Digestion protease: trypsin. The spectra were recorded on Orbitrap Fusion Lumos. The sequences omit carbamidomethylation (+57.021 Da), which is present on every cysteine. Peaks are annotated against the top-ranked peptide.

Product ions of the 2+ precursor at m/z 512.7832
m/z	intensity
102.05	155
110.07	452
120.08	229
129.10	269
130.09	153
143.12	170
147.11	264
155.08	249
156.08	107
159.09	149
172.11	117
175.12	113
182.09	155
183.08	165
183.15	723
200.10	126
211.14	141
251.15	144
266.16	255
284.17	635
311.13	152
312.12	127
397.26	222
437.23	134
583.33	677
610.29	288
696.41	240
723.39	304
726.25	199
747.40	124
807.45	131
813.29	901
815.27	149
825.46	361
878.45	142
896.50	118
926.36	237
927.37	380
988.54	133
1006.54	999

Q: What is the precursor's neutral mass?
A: 1023.552 Da, from (m/z − 1.00728) × 2.

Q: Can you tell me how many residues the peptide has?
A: The peptide has 8 residues.

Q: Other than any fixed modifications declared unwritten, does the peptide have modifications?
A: None.

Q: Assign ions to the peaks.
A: y1 +K 147.11; y2 +H 284.17; y3 +L 397.26; y4 +W 583.33; y5 +I 696.41; y6 +E 825.46; y7 +A 896.50; b2 +QA 200.10; b7 878.45; y1-H2O 129.10; y1-NH3 130.09; y2-H2O 266.16; y6-H2O 807.45; b2-H2O 182.09; b2-NH3 183.08; b3-H2O 311.13; b3-NH3 312.12; b5-H2O 610.29; b6-H2O 723.39; a2 172.11; int(LH) 251.15; int(WLH) 437.23; Imm-E 102.05; Imm-H 110.07; Imm-W 159.09

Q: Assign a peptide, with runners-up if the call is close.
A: QAEIWLHK [near certain, 99%]

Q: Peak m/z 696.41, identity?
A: The peak at m/z 696.41 is the ion y5, which here means the last 5 residues (IWLHK), charge 1+.

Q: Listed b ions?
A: b2 and b7.